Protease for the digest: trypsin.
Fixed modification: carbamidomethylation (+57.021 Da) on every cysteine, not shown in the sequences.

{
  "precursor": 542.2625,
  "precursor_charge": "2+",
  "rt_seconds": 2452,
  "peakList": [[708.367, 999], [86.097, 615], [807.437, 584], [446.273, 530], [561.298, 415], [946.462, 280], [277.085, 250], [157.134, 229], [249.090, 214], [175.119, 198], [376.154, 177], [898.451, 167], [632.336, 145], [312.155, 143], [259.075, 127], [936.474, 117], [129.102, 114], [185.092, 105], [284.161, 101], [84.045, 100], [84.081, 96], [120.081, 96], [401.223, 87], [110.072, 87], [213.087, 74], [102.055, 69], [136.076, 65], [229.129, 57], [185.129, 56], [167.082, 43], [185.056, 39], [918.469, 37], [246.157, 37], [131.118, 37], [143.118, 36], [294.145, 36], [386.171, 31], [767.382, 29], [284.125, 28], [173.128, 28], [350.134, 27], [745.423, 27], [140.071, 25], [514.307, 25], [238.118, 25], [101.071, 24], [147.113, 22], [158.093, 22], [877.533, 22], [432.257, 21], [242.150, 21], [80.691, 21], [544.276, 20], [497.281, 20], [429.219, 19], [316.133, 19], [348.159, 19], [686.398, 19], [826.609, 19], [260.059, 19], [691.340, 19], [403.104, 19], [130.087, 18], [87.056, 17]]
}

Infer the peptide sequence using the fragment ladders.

The precursor m/z of 542.2625 at charge 2+ translates to a neutral mass of 1082.510 Da.

The y ladder begins at 19.018 (water plus a proton) and is read from the C-terminus:
y1 175.119: +156.101 = R
y2 246.157: +71.038 = A
y4 446.273: +200.116 = a gap that may be L/I + S, or T + V (this step gives no order)
y5 561.298: +115.025 = D
y6 708.367: +147.069 = F
y7 807.437: +99.070 = V
y8 936.474: +129.037 = E
Difference between MH+ and the last y ion: 147.04 = M(+15.99)

Here is the b series, read from the N-terminus and starting from a proton (1.007):
b2 277.085: +276.078 = a gap that may be E + M(+15.99) (this step gives no order)
b3 376.154: +99.069 = V

These singly charged ions give only part of the sequence: M(ox)EVFD[200.116]AR.

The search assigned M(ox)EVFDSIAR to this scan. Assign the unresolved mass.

200.116: SI, 200.116 by calculation
The peptide's calculated mass is 1082.507 Da.

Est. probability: 99%
Peak identities: y1 at 175.119, y2 at 246.157, y4 at 446.273, y5 at 561.298, y6 at 708.367, y7 at 807.437, y8 at 936.474, b2 at 277.085, b3 at 376.154, y1-17 at 158.093, y2-17 at 229.129, y5-17 at 544.276, y6-17 at 691.340, y8-18 at 918.469, b2-64 at 213.087, b2-18 at 259.075, b3-64 at 312.155, a2 at 249.090, a3 at 348.159, internal-IA-28 at 157.134, internal-IA at 185.129, internal-FDS at 350.134, Imm-E-18 at 84.045, Imm-L/I at 86.097, Imm-E at 102.055, Imm-F at 120.081